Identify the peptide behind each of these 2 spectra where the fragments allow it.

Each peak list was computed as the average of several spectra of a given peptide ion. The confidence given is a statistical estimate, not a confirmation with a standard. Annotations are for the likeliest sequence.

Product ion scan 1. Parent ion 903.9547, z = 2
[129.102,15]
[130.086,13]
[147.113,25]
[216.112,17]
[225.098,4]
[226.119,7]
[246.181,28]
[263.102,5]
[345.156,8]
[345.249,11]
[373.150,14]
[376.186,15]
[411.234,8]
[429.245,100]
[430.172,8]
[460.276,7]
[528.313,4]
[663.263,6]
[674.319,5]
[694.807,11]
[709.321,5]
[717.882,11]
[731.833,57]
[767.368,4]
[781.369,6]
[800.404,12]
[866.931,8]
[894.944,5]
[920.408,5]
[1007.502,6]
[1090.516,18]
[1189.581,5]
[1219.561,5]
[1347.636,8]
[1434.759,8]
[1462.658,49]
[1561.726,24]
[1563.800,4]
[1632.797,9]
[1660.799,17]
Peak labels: {"y1": 147.113, "y2": 246.181, "y3": 345.249, "y4": 460.276, "y9": 1007.502, "y13": 1434.759, "y13++": 717.882, "y14": 1563.800, "b2": 373.150, "b3": 430.172, "b6": 800.404, "b11": 1347.636, "b11++": 674.319, "b12": 1462.658, "b12++": 731.833, "b13": 1561.726, "b13++": 781.369, "b14": 1660.799, "y1-H2O": 129.102, "y1-NH3": 130.086, "a1": 216.112, "a2": 345.156, "a14": 1632.797, "precursor-H2O++": 894.944, "internal-PYSAED": 663.263}
First choice: (cam)-WEGITRPYSAEDVVK
Match confidence: 70%
Could also be: WE(cam)GITRPYSAEDVVK - 25%
The doubt is over which residue is modified.

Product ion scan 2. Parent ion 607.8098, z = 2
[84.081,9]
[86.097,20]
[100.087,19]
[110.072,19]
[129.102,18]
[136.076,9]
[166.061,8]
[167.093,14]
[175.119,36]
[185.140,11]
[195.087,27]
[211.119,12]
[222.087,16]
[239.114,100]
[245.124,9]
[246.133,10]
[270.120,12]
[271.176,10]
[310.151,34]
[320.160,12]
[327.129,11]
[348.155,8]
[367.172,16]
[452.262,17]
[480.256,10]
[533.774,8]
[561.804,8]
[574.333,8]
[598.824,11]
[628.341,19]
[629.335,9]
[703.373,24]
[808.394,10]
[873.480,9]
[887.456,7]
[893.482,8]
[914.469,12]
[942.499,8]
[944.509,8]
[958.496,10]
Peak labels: {"b2": 239.114, "b3": 310.151, "b4": 367.172, "b5": 480.256, "b8": 808.394, "y8-H2O": 887.456, "y9-H2O": 958.496, "a2": 211.119, "a5": 452.262, "immonium L/I": 86.097, "immonium H": 110.072}
First choice: THAGIEQAISR(diox)
Match confidence: 99%
PTMs: dioxidation on R11; Calculated monoisotopic mass: 1213.6051 Da; Cleavages seen: 5 of 10; Residues the ladder does not order: T1-H2, E6-A8, I9-R11

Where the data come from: In terms of species, the sample is from Escherichia coli. Spectra were acquired by HCD fragmentation.